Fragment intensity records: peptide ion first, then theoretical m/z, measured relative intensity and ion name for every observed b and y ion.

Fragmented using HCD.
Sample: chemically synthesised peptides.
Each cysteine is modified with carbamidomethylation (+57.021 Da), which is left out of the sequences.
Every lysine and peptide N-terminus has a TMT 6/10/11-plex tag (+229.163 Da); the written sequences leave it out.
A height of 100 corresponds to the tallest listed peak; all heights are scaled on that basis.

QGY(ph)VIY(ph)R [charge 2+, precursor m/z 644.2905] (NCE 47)
175.1190 ... 100 = y1
358.2288 ... 32 = b1
415.2502 ... 46 = b2
418.1486 ... 28 = y2
531.2327 ... 11 = y3
630.3011 ... 29 = y4
658.2799 ... 57 = b3
757.3483 ... 20 = b4
870.4324 ... 4 = b5
930.3522 ... 5 = y6

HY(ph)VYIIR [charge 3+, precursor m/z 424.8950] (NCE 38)
175.1190 ... 36 = y1
184.1182 ... 11 = b1 2+
288.2030 ... 22 = y2
305.6330 ... 29 = b2 2+
355.1672 ... 7 = b3 2+
367.2291 ... 100 = b1
401.2871 ... 33 = y3
564.3504 ... 54 = y4
610.2588 ... 28 = b2
663.4188 ... 11 = y5
709.3272 ... 10 = b3
872.3905 ... 3 = b4
906.4485 ... 4 = y6

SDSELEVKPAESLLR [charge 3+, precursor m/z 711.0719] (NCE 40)
175.1190 ... 100 = y1
288.2030 ... 10 = y2
317.2022 ... 16 = b1
393.2294 ... 1 = y7 2+
401.2871 ... 6 = y3
432.2292 ... 65 = b2
488.3191 ... 50 = y4
519.2612 ... 20 = b3
571.8584 ... 14 = y8 2+
617.3617 ... 8 = y5
621.3926 ... 19 = y9 2+
648.3038 ... 74 = b4
673.8820 ... 76 = b8 2+
685.9139 ... 7 = y10 2+
688.3988 ... 9 = y6
722.4084 ... 4 = b9 2+
742.4559 ... 15 = y11 2+
757.9269 ... 10 = b10 2+
761.3879 ... 40 = b5
785.4516 ... 98 = y7
806.9772 ... 3 = y12 2+
822.4482 ... 30 = b11 2+
850.4932 ... 18 = y13 2+
865.9643 ... 29 = b12 2+
890.4305 ... 77 = b6
908.0067 ... 7 = y14 2+
922.5063 ... 8 = b13 2+
989.4989 ... 45 = b7
1142.7095 ... 12 = y8
1241.7778 ... 8 = y9
1346.7567 ... 1 = b8
1370.8204 ... 7 = y10
1483.9045 ... 3 = y11

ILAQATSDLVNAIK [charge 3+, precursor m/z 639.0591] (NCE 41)
343.2543 ... 19 = b1
376.2757 ... 100 = y1
456.3383 ... 32 = b2
489.3598 ... 75 = y2
527.3754 ... 51 = b3
560.3969 ... 33 = y3
655.4340 ... 82 = b4
674.4398 ... 67 = y4
726.4711 ... 58 = b5
773.5082 ... 16 = y5
827.5188 ... 13 = b6
886.5923 ... 2 = y6
914.5508 ... 3 = b7
1029.5778 ... 82 = b8
1142.6619 ... 10 = b9

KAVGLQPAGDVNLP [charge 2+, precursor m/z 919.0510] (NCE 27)
587.4281 ... 1 = b1
612.3975 ... 3 = b8 2+
640.9082 ... 1 = b9 2+
698.4216 ... 20 = b10 2+
747.9559 ... 18 = b11 2+
757.5336 ... 2 = b3
782.4043 ... 5 = y8
804.9773 ... 67 = b12 2+
861.5193 ... 100 = b13 2+
927.6392 ... 4 = b5
1055.6978 ... 13 = b6
1223.7876 ... 2 = b8
1395.8361 ... 1 = b10
1494.9044 ... 1 = b11

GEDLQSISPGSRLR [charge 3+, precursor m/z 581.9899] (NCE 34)
175.1190 ... 25 = y1
343.2088 ... 38 = y6 2+
386.7249 ... 38 = y7 2+
531.2612 ... 100 = b3
607.3542 ... 88 = y11 2+
644.3453 ... 50 = b4
685.4104 ... 38 = y6
728.8833 ... 12 = b12 2+
772.4424 ... 50 = y7
859.4359 ... 25 = b6

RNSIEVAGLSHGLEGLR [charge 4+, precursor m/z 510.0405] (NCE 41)
175.1190 ... 31 = y1
193.6393 ... 3 = b1 2+
250.6608 ... 1 = b2 2+
288.2030 ... 3 = y2
290.1594 ... 3 = y8 3+
294.1768 ... 6 = b3 2+
345.2245 ... 25 = y3
350.7188 ... 3 = b4 2+
386.2713 ... 1 = b1
391.2194 ... 17 = y7 2+
415.2401 ... 61 = b5 2+
434.7354 ... 3 = y8 2+
464.7743 ... 32 = b6 2+
474.2671 ... 17 = y4
484.2703 ... 6 = b12 3+
491.2774 ... 1 = y9 2+
500.2929 ... 38 = b7 2+
519.7881 ... 3 = y10 2+
528.8036 ... 100 = b8 2+
555.3067 ... 3 = y11 2+
585.3456 ... 26 = b9 2+
587.3463 ... 18 = b3
628.8616 ... 26 = b10 2+
644.3726 ... 89 = y6
700.4304 ... 3 = b4
781.4315 ... 11 = y7
782.4438 ... 6 = b13 2+
829.4730 ... 15 = b5
868.4636 ... 7 = y8
928.5413 ... 4 = b6
999.5784 ... 3 = b7
1038.5691 ... 3 = y10
1056.6000 ... 22 = b8
1109.6062 ... 1 = y11